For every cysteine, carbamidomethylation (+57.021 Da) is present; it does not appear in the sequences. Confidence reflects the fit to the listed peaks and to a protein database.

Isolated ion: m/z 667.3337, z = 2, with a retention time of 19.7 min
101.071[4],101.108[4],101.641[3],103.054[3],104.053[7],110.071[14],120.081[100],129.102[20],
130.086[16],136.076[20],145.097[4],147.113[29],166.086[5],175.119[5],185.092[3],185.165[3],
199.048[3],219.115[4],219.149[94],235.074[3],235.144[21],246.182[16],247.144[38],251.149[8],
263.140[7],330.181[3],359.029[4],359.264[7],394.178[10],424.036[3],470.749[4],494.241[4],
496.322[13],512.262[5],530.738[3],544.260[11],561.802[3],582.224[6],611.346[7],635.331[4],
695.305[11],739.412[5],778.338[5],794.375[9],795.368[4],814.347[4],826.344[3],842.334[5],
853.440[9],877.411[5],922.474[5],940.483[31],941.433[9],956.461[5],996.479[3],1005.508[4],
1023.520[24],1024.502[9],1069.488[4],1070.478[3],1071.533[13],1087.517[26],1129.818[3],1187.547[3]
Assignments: 101.071 -> imm(Q), 101.108 -> imm(K), 104.053 -> imm(M), 110.071 -> imm(H), 120.081 -> imm(F), 129.102 -> y_1-H2O, 130.086 -> y_1-NH3, 147.113 -> y_1, 219.149 -> a_2, 235.074 -> internal-M[+15.9949]S, 246.182 -> y_2, 247.144 -> b_2, 251.149 -> internal-HL, 330.181 -> b_3-CH4SO, 359.264 -> y_3, 394.178 -> b_3, 470.749 -> y_8++, 496.322 -> y_4, 512.262 -> y_9-CH4SO++, 544.260 -> y_9++, 611.346 -> y_5, 635.331 -> parent-CH4SO++, 739.412 -> y_6, 853.440 -> y_7, 922.474 -> y_8-H2O, 940.483 -> y_8, 1023.520 -> y_9-CH4SO, 1070.478 -> b_9-H2O, 1087.517 -> y_9, 1187.547 -> b_10
Peptide matches:
1) FVM[+15.9949]SNQDHLVK (firm, 99%)
Mods: oxidation on M3; Molecular formula: C58H92N16O18S; Error: +2.4 ppm; Matched intensity: 73%; Bonds covered: 9 of 10; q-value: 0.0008

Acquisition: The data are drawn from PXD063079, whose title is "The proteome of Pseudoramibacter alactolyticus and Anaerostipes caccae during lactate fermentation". Species listed for the study: Anaerostipes caccae and Pseudoramibacter alactolyticus. Mid-exponential cell pellets lysed by bead beating in deoxycholate/B-PER, TCA precipitation, reduction/alkylation, trypsin digestion, C18 tip cleanup; label-free nanoLC-MS/MS on Q Exactive, C18, positive mode, Top10 DDA. Experimental condition: material: cells; time: mid-exponential phase. Protease for the digest: trypsin. Instrument: Q Exactive (fragmentation by HCD).